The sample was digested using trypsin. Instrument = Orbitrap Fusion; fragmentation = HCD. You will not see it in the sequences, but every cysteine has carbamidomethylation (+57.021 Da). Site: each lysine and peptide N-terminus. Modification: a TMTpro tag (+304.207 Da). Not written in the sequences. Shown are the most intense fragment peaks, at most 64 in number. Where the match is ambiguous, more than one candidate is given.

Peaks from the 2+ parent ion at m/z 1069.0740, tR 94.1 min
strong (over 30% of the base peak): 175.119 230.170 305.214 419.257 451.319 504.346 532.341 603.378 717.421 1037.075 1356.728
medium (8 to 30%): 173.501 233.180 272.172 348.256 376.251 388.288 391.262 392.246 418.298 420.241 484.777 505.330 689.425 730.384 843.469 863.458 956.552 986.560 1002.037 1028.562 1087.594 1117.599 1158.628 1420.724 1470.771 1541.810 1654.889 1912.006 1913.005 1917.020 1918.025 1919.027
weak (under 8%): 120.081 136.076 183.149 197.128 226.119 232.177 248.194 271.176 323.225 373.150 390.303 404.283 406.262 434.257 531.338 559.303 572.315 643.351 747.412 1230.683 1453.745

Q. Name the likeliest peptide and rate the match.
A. {"NIANPTAMLLSASNM(ox)LR": 0.99}

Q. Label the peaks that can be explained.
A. y1 at 175.119; y2-NH3 at 271.176; cleaved tag at 305.214; a1 at 391.262; b1 at 419.257; a2 at 504.346; b2 at 532.341; y5-CH4SO at 572.315; b3 at 603.378; y6-CH4SO at 643.351; a4 at 689.425; b4 at 717.421; y7-CH4SO at 730.384; y8-CH4SO at 843.469; y9-CH4SO at 956.552; b7 at 986.560; prec-CH4SO^2 at 1037.075; y10-CH4SO at 1087.594; b8 at 1117.599; y11-CH4SO at 1158.628; b9 at 1230.683; y13-CH4SO at 1356.728; y13 at 1420.724; y14-CH4SO at 1470.771; y15-CH4SO at 1541.810; y16-CH4SO at 1654.889

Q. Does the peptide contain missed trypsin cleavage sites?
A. Zero missed sites.

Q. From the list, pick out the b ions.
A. b1, b2, b3, b4, b7, b8 and b9.